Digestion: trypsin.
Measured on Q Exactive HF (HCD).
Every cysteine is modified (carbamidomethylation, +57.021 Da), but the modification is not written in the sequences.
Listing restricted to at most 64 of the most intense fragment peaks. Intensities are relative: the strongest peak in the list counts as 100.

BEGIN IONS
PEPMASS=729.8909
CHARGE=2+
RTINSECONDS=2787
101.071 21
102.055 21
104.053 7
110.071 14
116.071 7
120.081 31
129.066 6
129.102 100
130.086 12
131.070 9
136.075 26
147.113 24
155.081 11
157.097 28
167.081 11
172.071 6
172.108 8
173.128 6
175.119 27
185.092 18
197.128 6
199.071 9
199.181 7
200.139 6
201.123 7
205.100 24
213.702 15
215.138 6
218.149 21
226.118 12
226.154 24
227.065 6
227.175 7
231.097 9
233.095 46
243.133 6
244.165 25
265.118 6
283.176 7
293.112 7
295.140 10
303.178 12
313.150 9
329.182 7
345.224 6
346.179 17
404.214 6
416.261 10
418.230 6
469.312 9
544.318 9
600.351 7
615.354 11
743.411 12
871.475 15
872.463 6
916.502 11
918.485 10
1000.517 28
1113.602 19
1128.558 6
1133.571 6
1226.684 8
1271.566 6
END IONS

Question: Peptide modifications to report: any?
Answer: The answer is no.

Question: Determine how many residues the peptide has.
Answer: 12 amino acid residues.

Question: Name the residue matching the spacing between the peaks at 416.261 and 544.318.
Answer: The gap amounts to 128.057; the matching residue is glutamine (Q) at residue mass 128.059.

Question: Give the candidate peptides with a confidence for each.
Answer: TMILEQQAQLQR
How sure: 0.99
Competing matches: n/a

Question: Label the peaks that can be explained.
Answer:
175.119	y1
303.178	y2
416.261	y3
544.318	y4
615.354	y5
743.411	y6
871.475	y7
1000.517	y8
1113.602	y9
1226.684	y10
233.095	b2
346.179	b3
205.100	a2
101.071	Q immonium
102.055	E immonium
104.053	M immonium

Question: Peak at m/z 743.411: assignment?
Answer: The ion y6 accounts for m/z 743.411: the last 6 residues (QAQLQR), charge 1+.